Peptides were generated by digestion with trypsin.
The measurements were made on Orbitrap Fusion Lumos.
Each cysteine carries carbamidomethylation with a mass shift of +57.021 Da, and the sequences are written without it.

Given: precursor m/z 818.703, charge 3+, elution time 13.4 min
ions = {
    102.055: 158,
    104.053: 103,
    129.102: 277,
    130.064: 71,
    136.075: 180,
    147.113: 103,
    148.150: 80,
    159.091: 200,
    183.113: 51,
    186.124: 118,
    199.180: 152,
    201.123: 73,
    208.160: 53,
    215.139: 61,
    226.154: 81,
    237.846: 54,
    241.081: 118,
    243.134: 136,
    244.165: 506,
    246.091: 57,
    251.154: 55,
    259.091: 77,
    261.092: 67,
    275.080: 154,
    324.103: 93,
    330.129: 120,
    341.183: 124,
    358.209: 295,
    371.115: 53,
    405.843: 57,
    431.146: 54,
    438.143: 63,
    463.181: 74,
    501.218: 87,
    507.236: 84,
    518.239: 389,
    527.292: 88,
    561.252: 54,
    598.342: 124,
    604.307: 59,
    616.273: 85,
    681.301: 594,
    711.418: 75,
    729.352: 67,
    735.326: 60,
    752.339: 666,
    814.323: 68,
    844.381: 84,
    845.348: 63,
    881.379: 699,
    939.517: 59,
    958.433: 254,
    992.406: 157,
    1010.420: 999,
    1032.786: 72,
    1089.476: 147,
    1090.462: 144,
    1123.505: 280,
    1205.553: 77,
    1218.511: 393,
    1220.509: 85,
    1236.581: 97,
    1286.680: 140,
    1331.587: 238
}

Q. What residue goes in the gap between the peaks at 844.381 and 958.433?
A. Spacing 114.052 -> asparagine (N), residue mass 114.043.

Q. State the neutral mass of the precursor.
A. Result 2453.087 Da; calc: (m/z − 1.00728) × 3.

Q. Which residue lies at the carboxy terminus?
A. Residue: lysine (K).

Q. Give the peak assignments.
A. 102.055 is immonium E | 104.053 is immonium M | 129.102 is y1-H2O | 136.075 is immonium Y | 147.113 is y1 | 159.091 is immonium W | 186.124 is b2 | 215.139 is internal-EL-CO | 226.154 is y2-H2O | 241.081 is internal-EE-H2O | 243.134 is internal-EL | 244.165 is y2 | 246.091 is internal-NM | 259.091 is internal-EE | 261.092 is internal-ME | 275.080 is internal-CN | 324.103 is internal-YC | 330.129 is internal-EEA | 341.183 is y3-NH3 | 358.209 is y3 | 438.143 is internal-YCN | 501.218 is y4-NH3 | 518.239 is y4 | 616.273 is b5 | 681.301 is y5 | 729.352 is b6 | 752.339 is y6 | 844.381 is b7 | 881.379 is y7 | 958.433 is b8 | 992.406 is y8-H2O | 1010.420 is y8 | 1089.476 is b9 | 1123.505 is y9 | 1218.511 is b10 | 1236.581 is y10 | 1331.587 is b11

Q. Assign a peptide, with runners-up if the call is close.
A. GKWEDLDNMELIEEAYCNPK
Assignment confidence: very strong

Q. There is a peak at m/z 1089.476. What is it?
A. m/z 1089.476 is identified as b9, representing the first 9 residues (GKWEDLDNM), charge 1+.